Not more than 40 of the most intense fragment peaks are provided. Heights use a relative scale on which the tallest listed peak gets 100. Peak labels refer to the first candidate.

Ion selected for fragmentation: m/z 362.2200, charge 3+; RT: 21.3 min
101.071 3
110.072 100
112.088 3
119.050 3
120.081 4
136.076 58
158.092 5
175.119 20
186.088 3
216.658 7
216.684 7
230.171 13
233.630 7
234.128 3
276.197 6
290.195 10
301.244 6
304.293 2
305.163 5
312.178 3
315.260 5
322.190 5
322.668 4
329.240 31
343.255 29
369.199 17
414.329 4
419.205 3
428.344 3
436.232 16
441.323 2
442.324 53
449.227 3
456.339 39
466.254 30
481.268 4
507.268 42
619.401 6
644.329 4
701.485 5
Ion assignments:
110.07 immonium H
112.09 immonium R-NH3
136.08 immonium Y
158.09 y1-NH3
175.12 y1
230.17 whole tag
233.63 y4²⁺
312.18 y2
315.26 a1
343.26 b1
369.20 y3
428.34 a2
449.23 y4-NH3
456.34 b2
466.25 y4
619.40 b3
Peptide call: [TMT6plex]-IIYPGHR (confidence 0.99)
Modified residues: a TMT 6/10/11-plex tag on the N-terminus | Formula: C48[13C]4H82N13[15N]O11 | Calculated monoisotopic mass: 1083.6392 Da | Share of listed intensity explained: 59% | Cleavages seen: 6 of 6 | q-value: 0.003 | From protein: Small G protein signaling modulator 2 (Sgsm2, A0A0U1RS33) | Protein positions: 420-426 | Organism: Rattus norvegicus | Measured neutral mass: 1083.638 Da | Residues the ladder does not order: none

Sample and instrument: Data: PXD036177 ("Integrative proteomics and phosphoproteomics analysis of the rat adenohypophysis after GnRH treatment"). organism=Rattus norvegicus. Experimental condition: material: adenohypophysis; multiplexed conditions: negative control and GnRH (gonadorelin) treated. The proteins were cleaved with trypsin. The measurements used Q Exactive HF as the mass spectrometer and HCD for fragmentation.